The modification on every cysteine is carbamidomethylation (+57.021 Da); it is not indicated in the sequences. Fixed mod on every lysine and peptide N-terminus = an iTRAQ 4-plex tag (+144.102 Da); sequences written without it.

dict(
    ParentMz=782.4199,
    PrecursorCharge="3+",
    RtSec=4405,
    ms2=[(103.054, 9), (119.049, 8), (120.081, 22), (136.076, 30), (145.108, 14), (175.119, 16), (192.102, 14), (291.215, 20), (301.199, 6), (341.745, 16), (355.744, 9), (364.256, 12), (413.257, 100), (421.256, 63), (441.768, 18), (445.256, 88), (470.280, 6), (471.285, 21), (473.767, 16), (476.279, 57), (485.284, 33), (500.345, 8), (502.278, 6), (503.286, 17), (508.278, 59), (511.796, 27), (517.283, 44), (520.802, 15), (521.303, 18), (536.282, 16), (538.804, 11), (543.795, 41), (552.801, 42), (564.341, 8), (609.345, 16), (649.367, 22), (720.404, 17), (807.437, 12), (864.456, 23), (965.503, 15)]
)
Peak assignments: 175.119 = y1+, 421.256 = y3+, 536.282 = y4+, 649.367 = y5+, 720.404 = y6+, 807.437 = y7+, 864.456 = y8+, 965.503 = y9+, 564.341 = b2+, 445.256 = b5++, 473.767 = b6++, 517.283 = b7++, 552.801 = b8++, 609.345 = b9++, 500.345 = b2-CH4SO+, 508.278 = b7-H2O++, 543.795 = b8-H2O++, 120.081 = imm F, 136.076 = imm Y, 145.108 = intact tag
Interpretation: M[Oxidation]KPLDGSALYTGSALDFVR (99%)
Modifications: oxidation on M1 | Monoisotopic mass: 2344.2341 Da | Cleavages seen: 14 of 18 | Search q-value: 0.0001 | Protein: Collagen alpha-3(VI) chain (COL6A3, P12111) | Location: 515-533 | Measured neutral mass: 2344.238 Da | Stretches of unproven order: M1-K2, P3-D5, F17-V18

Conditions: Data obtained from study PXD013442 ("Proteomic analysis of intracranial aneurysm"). The sample was sourced from Homo sapiens. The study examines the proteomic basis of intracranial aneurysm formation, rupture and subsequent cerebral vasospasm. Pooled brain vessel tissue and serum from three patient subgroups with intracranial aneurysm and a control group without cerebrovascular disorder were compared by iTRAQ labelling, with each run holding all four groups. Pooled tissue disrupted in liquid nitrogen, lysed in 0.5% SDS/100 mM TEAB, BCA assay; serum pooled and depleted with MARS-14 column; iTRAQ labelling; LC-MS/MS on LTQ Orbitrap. Sample conditions: material: brain vessel tissue; groups in itraq mix: control and three intracranial aneurysm subgroups (pooled). Digestion was done with trypsin. MS/MS on LTQ Orbitrap, fragmentation by HCD.